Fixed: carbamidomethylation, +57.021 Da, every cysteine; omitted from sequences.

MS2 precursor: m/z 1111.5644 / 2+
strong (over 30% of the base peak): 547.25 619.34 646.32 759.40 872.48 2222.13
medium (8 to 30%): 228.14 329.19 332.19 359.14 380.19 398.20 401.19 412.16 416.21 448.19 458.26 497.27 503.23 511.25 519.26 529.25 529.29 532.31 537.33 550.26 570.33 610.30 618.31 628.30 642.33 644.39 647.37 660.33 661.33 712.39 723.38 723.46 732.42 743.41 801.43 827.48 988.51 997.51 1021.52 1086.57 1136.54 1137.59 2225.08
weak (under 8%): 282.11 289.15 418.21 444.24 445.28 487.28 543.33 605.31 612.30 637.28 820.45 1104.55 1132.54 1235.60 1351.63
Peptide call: VMSTGAVLLDVDDSSLSSIGQK
Confidence: near certain
Chemical formula: C93H160N24O36S; Precursor mass error: -0.2 ppm; Share of listed intensity explained: 48%; Bond coverage: 12 of 21; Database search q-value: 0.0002; Order not fixed by the main ion series: V1-A6, D13-S15, G20-K22
Marked peaks: [(332.19, "y3"), (445.28, "y4"), (519.26, "a6"), (529.25, "b6-H2O"), (532.31, "y5"), (547.25, "b6"), (618.31, "y12++"), (619.34, "y6"), (628.30, "b7-H2O"), (646.32, "b7"), (732.42, "y7"), (759.40, "b8"), (801.43, "y8-H2O"), (872.48, "b9"), (1021.52, "y10"), (1086.57, "b11"), (1136.54, "y11"), (1235.60, "y12")]

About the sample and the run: The study characterises the host–parasite interface between Ligula intestinalis plerocercoids and their fish host, the common bream. Proteomes of tegumental washes from the parasite surface and of body cavity washes from infected and uninfected bream were compared, with each sample run in duplicate. Experimental condition: extract: PBS wash with protease inhibitors. Cleavage enzyme: trypsin. The mass spectrometer was timsTOF Pro.